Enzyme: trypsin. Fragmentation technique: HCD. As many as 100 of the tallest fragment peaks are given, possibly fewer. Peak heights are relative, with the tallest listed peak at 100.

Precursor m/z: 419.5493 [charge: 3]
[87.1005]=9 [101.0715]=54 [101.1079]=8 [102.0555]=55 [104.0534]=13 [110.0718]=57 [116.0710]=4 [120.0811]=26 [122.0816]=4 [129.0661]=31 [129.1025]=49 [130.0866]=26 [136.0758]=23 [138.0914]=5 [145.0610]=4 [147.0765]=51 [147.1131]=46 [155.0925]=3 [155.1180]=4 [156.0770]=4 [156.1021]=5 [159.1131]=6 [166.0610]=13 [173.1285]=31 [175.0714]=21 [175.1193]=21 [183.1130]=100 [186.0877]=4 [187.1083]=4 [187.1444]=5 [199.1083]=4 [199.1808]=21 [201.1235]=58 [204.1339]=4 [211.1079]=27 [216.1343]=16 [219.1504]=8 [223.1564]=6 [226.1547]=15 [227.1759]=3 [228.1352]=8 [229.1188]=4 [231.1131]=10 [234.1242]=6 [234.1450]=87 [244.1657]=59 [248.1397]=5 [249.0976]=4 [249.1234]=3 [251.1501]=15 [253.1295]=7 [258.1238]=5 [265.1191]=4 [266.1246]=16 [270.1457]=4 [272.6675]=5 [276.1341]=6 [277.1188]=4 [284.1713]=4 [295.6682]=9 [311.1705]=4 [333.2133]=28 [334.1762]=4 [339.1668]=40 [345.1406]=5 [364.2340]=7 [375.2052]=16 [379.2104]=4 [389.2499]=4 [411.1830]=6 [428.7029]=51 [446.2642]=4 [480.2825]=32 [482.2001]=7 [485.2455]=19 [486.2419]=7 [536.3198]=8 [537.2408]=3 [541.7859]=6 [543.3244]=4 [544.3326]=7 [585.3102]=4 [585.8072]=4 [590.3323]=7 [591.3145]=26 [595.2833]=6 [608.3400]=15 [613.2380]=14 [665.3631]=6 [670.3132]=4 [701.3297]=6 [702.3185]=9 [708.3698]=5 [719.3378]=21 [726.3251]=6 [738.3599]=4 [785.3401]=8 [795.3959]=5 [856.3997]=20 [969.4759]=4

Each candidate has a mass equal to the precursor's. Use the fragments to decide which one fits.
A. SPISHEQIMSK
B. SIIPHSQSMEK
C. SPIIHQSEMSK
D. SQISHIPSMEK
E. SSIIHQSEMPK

Answer: E
b and y ions that find a matching peak: 3 for A, 3 for B, 3 for C, 2 for D and 10 for E.

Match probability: 99%
Annotated peaks: [(147.11, "y1"), (244.17, "y2"), (375.21, "y3"), (719.34, "y6"), (856.40, "y7"), (428.70, "y7²⁺"), (969.48, "y8"), (485.25, "y8²⁺"), (541.79, "y9²⁺"), (175.07, "b2"), (129.10, "y1-H2O"), (130.09, "y1-NH3"), (226.15, "y2-H2O"), (486.24, "y4-H2O"), (701.33, "y6-H2O"), (702.32, "y6-NH3"), (270.15, "b3-H2O"), (147.08, "a2"), (345.14, "QSE internal"), (364.23, "IIH internal"), (379.21, "IHQ internal"), (482.20, "HQSE internal"), (101.07, "Q immonium"), (101.11, "K immonium"), (102.06, "E immonium"), (104.05, "M immonium"), (110.07, "H immonium")]